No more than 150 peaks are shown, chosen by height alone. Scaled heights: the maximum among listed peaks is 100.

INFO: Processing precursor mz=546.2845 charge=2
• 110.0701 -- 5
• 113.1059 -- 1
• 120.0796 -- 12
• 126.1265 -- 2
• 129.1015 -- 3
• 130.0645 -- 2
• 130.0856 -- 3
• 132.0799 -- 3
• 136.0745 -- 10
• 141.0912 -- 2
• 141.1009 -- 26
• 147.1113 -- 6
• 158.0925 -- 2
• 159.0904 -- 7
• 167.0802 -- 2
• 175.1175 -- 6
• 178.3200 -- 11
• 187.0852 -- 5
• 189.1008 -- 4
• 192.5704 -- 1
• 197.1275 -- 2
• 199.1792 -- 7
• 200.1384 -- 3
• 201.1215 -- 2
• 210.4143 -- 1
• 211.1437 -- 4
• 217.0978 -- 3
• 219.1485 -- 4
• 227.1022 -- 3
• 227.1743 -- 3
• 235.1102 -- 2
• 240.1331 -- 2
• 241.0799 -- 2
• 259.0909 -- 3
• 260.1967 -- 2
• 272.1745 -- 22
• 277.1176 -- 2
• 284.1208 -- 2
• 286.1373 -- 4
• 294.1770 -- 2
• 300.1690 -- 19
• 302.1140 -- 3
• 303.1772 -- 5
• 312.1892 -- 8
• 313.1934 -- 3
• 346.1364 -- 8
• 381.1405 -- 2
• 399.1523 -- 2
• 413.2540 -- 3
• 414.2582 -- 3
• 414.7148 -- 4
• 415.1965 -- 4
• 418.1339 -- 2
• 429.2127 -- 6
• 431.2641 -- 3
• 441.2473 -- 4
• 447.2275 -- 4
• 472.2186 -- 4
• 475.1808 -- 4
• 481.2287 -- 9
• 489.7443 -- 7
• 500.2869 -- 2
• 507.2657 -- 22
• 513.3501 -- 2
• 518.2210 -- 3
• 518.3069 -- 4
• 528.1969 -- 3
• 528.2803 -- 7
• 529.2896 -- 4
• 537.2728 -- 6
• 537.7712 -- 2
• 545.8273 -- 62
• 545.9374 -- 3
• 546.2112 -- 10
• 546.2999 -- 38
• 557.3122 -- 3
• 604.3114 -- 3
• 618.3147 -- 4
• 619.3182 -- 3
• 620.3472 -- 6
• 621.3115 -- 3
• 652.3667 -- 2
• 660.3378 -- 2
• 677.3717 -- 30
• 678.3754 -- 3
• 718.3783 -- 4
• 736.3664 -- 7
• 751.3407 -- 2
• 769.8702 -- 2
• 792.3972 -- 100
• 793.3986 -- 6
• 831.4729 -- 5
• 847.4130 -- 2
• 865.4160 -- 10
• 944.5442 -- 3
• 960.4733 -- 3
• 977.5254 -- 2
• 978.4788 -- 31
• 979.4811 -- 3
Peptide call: IWDGLGFQR [confident]
Mods: none
Molecular formula: C51H74N14O13
Calculated mass: 1090.5560 Da
Share of listed intensity explained: 45%
Bonds covered: 7 of 8
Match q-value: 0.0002
Neutral mass: 1090.554 Da
Order not shown by the fragments: G6-F7
Annotated peaks: imm. F = 120.0796, y1-NH3 = 158.0925, imm. W = 159.0904, y1 = 175.1175, a2 = 272.1745, internal DGL = 286.1373, b2 = 300.1690, internal WD = 302.1140, y2 = 303.1772, b3 = 415.1965, b4 = 472.2186, y8-NH3++ = 481.2287, y8++ = 489.7443, y4 = 507.2657, parent-H2O++ = 537.2728, parent-H2O++ isotope = 537.7712, y5 = 620.3472, y6-NH3 = 660.3378, y6 = 677.3717, y6 isotope = 678.3754, y7 = 792.3972, y7 isotope = 793.3986, y8-H2O = 960.4733, y8 = 978.4788, y8 isotope = 979.4811

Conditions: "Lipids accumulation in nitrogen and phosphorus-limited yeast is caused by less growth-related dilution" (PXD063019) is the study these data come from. The study covers Yarrowia lipolytica and Rhodotorula toruloides. Conditions of this sample: strain: IFO0880; material: cells; method: label-free data-dependent acquisition, Orbitrap Fusion Lumos. Digestion: trypsin. Fragmentation: HCD.